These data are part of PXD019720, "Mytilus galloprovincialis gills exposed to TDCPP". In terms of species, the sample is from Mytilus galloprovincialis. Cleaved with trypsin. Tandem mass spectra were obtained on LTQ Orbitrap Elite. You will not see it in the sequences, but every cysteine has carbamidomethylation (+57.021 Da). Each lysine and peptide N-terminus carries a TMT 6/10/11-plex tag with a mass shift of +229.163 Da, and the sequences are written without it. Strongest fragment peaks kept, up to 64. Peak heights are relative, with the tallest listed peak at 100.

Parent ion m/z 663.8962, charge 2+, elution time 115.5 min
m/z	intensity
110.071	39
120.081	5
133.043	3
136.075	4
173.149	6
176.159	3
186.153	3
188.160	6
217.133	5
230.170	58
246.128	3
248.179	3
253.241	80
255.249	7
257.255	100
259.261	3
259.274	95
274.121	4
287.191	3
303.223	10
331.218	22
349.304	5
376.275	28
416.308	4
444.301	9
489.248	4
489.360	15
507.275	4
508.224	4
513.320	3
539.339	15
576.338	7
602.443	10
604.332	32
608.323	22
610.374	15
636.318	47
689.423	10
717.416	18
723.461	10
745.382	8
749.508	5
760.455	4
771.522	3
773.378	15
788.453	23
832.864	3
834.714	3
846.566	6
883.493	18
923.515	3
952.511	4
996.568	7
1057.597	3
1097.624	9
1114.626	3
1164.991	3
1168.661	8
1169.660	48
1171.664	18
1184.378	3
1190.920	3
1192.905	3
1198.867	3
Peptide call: TICLAYK
How sure: confident, 99%
Elemental formula: C55[13C]8H105N11[15N]2O15S
Calculated monoisotopic mass: 1325.7783 Da
Error: -0.3 ppm
Explained intensity: 33%
Explained peaks: C(cam) immonium at 133.04; Y immonium at 136.08; tag ion at 230.17; a1 at 303.22; b1 at 331.22; y1 at 376.28; a2 at 416.31; b2 at 444.30; int CLAY at 508.22; y2 at 539.34; a3 at 576.34; b3 at 604.33; y3 at 610.37; a4 at 689.42; b4 at 717.42; y4 at 723.46; a5 at 760.46; b5 at 788.45; y5 at 883.49; y6 at 996.57
Probably mixed in: YGGEHVQGSPFIIK/3 at m/z 664.04, with y2 at 489.36; b3 at 507.28; y3 at 602.44; b4 at 636.32; y4 at 749.51; b5 at 773.38; y5 at 846.57